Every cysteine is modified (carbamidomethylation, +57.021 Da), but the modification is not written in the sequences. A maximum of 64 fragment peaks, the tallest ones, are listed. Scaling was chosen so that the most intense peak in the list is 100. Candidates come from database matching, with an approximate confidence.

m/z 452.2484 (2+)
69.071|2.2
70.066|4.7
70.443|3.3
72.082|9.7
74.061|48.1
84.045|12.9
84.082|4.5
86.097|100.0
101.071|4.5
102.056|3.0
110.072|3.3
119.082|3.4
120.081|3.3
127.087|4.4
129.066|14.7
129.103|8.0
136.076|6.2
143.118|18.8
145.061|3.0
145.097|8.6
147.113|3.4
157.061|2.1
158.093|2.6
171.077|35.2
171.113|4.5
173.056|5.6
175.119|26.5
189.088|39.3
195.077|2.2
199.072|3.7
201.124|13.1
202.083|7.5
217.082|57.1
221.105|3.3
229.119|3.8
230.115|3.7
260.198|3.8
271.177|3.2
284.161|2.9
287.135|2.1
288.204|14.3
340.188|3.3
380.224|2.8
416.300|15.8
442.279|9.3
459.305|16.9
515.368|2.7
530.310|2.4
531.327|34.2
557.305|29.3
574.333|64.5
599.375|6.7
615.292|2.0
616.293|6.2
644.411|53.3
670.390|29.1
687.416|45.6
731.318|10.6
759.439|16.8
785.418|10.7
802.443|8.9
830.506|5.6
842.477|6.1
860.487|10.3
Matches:
1) TDLTQGLR, 75%
2) something else, 25%
Assigned peaks: 74.061: a1, 84.045: Q-NH3 immonium, 86.097: L/I immonium, 101.071: Q immonium, 143.118: int(GL-CO), 158.093: y1-NH3, 171.113: int(GL), 175.119: y1, 189.088: a2, 199.072: b2-H2O, 201.124: int(DL-CO), 217.082: b2, 229.119: int(DL), 230.115: int(TQ), 271.177: y2-NH3, 287.135: int(TQG), 288.204: y2, 557.305: y5-NH3, 574.333: y5, 616.293: b6, 670.390: y6-NH3, 687.416: y6, 785.418: y7-NH3, 802.443: y7

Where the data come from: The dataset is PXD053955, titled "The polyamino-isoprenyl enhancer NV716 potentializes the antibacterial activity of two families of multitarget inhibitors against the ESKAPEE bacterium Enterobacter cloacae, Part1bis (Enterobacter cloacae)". The sample was taken from Enterobacter cloacae. Sample details: strain: ATCC 23355; material: cell lysate; extract: streptavidin enrichment of click-labelled proteins. Digestion protease: trypsin. Instrument | Q Exactive Plus. Fragments with a clear isotope pattern were recalculated as singly charged ions.